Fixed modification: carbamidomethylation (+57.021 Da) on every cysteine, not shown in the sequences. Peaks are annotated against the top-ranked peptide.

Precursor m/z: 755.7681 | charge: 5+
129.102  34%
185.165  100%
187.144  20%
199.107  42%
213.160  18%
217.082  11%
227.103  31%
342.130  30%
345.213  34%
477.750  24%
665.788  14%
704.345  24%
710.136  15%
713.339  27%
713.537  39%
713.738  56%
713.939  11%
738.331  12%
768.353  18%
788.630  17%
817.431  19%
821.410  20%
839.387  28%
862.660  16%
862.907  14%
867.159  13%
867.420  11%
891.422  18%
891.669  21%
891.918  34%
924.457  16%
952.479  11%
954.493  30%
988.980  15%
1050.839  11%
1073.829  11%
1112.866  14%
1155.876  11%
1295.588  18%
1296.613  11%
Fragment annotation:
345.213,y3 +PTK
704.345,y6 +TEE
817.431,y7 +L
954.493,y8 +H
477.750,y8^2
924.457,y16^2
988.980,y17^2 +E
1050.839,y27^3
1112.866,y29^3 +DA
1155.876,y30^3 +E
713.339,y31^5 +P
213.160,b2 +VI
129.102,y1-H2O
891.422,b16-NH3^2
1295.588,b23-NH3^2
185.165,a2
342.130,PED internal
713.537,y31^5 13C
713.738,y31^5 13C2
713.939,y31^5 13C3
891.918,b16-NH3^2 13C
Candidate peptides:
1) VIPEDASESEEKLDQKEDGSKYETIHLTEEPTK - fairly confident
Elemental formula: C161H256N40O64
Precursor error: +0.9 ppm
Backbone bonds with an ion: 10 of 32
Taxon: Homo sapiens

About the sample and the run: The biological material was derived from Homo sapiens. Experimental condition: clinical group: histologically normal; time: fetal; material: ovary; extract: basic reversed-phase peptide fractionation; method: basic reversed-phase fractionation, LTQ Orbitrap Elite; fraction: 20. Protease for the digest: trypsin. Fragmented using HCD.